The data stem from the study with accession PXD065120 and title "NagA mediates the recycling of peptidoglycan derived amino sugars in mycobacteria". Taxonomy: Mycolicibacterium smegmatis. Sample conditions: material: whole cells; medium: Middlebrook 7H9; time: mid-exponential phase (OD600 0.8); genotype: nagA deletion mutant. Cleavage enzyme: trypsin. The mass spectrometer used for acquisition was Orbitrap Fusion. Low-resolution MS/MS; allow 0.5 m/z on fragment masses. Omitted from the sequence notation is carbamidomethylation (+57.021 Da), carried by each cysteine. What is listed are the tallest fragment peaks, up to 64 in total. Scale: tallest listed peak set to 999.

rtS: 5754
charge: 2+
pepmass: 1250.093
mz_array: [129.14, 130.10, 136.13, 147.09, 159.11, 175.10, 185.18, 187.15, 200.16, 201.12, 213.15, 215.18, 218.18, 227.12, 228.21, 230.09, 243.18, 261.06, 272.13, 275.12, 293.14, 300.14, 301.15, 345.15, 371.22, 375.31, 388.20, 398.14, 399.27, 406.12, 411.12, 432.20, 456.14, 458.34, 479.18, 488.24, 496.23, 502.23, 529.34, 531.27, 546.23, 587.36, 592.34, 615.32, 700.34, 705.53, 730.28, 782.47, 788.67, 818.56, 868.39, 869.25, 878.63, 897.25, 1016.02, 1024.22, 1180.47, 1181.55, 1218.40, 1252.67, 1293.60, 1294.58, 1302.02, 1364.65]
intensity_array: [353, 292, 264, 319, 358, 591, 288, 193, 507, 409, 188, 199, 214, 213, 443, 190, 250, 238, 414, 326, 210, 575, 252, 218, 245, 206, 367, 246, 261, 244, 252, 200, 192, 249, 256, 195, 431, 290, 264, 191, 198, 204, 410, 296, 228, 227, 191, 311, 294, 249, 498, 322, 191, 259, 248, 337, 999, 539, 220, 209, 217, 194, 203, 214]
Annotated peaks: {"y(1) +R": 175.10, "y(4) +SPH": 496.23, "y(7) +NGD": 782.47, "y(8) +D": 897.25, "y(11) +PAD": 1180.47, "y(12) +L": 1293.60, "y(13) +A": 1364.65, "b(2) +LW": 300.14, "b(4) +YE": 592.34, "b(6) +LL": 818.56, "y(4)-NH3": 479.18, "a(2)": 272.13, "Y immonium": 136.13, "W immonium": 159.11, "y(11) 13C": 1181.55, "y(12) 13C": 1294.58}
Potential peptides:
1. LWYELLTESALPADDNGDSPHR (prob. 99%)
Elemental formula: C110H163N29O38
Theoretical neutral mass: 2498.1714 Da
Matched intensity: 33%
Bonds covered: 10 of 21
Source protein: Peptidase S9, prolyl oligopeptidase (MSMEG_4633, A0R158)
Position in protein: 598-619
Protein's organism: Mycolicibacterium smegmatis
Measured neutral mass: 2498.171 Da